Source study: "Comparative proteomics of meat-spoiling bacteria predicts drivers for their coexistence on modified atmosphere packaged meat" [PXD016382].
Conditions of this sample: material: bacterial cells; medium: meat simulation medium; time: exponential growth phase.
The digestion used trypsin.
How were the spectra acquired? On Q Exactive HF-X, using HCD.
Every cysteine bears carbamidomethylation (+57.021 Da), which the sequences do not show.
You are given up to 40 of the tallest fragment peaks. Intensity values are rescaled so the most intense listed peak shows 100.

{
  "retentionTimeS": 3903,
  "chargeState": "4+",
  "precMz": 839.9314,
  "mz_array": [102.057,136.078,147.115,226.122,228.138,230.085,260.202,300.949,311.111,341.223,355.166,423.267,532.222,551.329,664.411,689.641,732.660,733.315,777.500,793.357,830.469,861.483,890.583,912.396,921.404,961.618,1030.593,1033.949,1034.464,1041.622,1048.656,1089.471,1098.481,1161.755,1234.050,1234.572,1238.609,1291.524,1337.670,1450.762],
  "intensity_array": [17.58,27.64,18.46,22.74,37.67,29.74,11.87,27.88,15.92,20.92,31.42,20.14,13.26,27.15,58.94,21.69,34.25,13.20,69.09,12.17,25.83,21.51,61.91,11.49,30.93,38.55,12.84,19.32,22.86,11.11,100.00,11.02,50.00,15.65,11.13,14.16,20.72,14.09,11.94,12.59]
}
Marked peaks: 102.057 imm(E); 136.078 imm(Y); 147.115 y1; 226.122 int PQ; 228.138 int NI; 260.202 y2; 311.111 b2; 355.166 int PQE; 423.267 y3; 532.222 b9^2+; 551.329 y4; 664.411 y5; 689.641 b18^3+; 732.660 b19^3+; 777.500 y6; 890.583 y7; 912.396 b16-H2O^2+; 921.404 b16^2+; 961.618 y8; 1033.949 b18^2+; 1048.656 y9; 1089.471 b19-H2O^2+; 1098.481 b19^2+; 1161.755 y10; 1234.050 b22^2+
Candidate: YM[+15.9949]GTDHVENIDGKDYSPQEISAIILQYLK (high, 90%)
Mods: oxidation on M2
Error: +20.3 ppm
Share of listed intensity explained: 74%
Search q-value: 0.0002
Observed mass: 3355.696 Da
Order taken from the database: Y1-M2, G3-N9, I10-S16, P17-Q18